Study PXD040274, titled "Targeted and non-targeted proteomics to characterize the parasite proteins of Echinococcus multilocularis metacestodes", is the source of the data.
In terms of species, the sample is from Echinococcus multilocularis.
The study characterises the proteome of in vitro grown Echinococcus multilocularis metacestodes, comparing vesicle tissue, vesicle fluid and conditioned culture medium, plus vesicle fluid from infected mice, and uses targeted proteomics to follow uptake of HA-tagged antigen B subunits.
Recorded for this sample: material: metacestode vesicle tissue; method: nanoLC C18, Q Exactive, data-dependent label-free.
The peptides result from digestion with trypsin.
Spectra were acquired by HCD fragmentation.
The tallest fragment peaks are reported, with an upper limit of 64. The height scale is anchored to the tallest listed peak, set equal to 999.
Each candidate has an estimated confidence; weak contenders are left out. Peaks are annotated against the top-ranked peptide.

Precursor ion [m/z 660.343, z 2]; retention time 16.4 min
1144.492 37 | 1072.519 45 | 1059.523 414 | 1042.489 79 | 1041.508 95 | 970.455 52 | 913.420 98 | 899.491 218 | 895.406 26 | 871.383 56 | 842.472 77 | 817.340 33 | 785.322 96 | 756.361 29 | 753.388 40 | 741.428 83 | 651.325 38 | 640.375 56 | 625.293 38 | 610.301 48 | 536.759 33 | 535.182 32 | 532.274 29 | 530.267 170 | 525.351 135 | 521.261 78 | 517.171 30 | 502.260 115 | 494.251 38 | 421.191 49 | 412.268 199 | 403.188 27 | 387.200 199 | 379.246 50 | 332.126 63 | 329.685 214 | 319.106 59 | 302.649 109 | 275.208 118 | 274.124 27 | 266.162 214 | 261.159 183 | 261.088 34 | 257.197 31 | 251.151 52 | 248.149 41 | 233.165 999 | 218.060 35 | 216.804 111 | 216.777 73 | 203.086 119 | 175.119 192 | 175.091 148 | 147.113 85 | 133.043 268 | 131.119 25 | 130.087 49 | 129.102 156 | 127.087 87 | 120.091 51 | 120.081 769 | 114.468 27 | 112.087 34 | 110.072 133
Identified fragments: immonium H 110.072 | immonium F 120.081 | y1-H2O 129.102 | y1-NH3 130.087 | immonium C(cam) 133.043 | y1 147.113 | int. C[Carbamidomethyl]G 218.060 | a2 233.165 | int. IH 251.151 | y2-H2O 257.197 | b2 261.159 | int. HK 266.162 | int. IC[Carbamidomethyl] 274.124 | y2 275.208 | int. C[Carbamidomethyl]GT 319.106 | int. IHK 379.246 | y3 412.268 | b3 421.191 | y9-H2O(2+) 521.261 | y4 525.351 | y9(2+) 530.267 | y5 640.375 | y6 741.428 | y7 842.472 | y8 899.491 | y9-H2O 1041.508 | y9-NH3 1042.489 | y9 1059.523
Top candidate: FIC[Carbamidomethyl]GTTDIHKK, probability 99%
PTMs: carbamidomethylation on C3; Theoretical neutral mass: 1318.6704 Da; Bonds covered: 9 of 10; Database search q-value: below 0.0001; Order not shown by the fragments: F1-I2